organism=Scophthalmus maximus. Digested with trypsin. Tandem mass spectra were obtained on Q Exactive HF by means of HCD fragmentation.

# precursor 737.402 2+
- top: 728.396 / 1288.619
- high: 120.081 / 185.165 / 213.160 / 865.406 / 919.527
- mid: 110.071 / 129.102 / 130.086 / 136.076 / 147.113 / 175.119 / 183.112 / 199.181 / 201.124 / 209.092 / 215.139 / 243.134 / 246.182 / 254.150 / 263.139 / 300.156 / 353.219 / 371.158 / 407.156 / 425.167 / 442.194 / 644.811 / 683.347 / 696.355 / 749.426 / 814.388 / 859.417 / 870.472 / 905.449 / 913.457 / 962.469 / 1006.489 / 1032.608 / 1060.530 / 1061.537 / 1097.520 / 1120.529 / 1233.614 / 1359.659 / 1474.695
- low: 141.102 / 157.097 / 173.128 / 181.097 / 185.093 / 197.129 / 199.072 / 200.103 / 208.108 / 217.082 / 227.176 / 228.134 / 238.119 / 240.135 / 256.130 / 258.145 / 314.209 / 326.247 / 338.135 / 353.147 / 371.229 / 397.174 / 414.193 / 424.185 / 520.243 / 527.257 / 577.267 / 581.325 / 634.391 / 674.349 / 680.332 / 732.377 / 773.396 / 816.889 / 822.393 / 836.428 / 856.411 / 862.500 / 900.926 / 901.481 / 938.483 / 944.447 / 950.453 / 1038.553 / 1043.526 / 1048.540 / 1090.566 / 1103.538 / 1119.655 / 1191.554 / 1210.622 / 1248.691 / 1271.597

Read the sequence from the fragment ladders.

From precursor m/z 737.402 and charge 2+, the neutral mass comes to 1472.789 Da.

y series, reading in from the C-terminus, initial value water plus a proton (19.018):
y1 147.113: +128.095 = K
y2 246.182: +99.069 = V
y? 634.391: +388.209 = a gap that this step does not resolve
y? 749.426: +115.035 = D
y? 862.500: +113.074 = L/I
y? 919.527: +57.027 = G
y? 1032.608: +113.081 = L/I
y? 1119.655: +87.047 = S
y? 1248.691: +129.036 = E
What remains between the final y ion and the whole peptide (MH+)? 225.11 = tentatively P + Q, order unknown

Together the steps give {225.11}ESLGLD{388.209}VK, with each open stretch written as its mass. L is written for L/I.

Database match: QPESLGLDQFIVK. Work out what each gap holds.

225.11 = QP (calculated 225.111)
388.209 = QFI (calculated 388.211)
Whole peptide: calculated 1472.787 Da, measured 1472.789.

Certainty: firm, 99%
Interpreted peaks: 147.113 y1+; 246.182 y2+; 634.391 y5+; 749.426 y6+; 862.500 y7+; 919.527 y8+; 1032.608 y9+; 1119.655 y10+; 1248.691 y11+; 442.194 b4+; 129.102 y1-H2O+; 130.086 y1-NH3+; 208.108 b2-H2O+; 209.092 b2-NH3+; 338.135 b3-NH3+; 424.185 b4-H2O+; 425.167 b4-NH3+; 822.393 b8-H2O+; 950.453 b9-H2O+; 1097.520 b10-H2O+; 1210.622 b11-H2O+; 728.396 precursor-H2O++; 240.135 int. SLG-H2O; 258.145 int. SLG; 371.229 int. SLGL; 120.081 imm F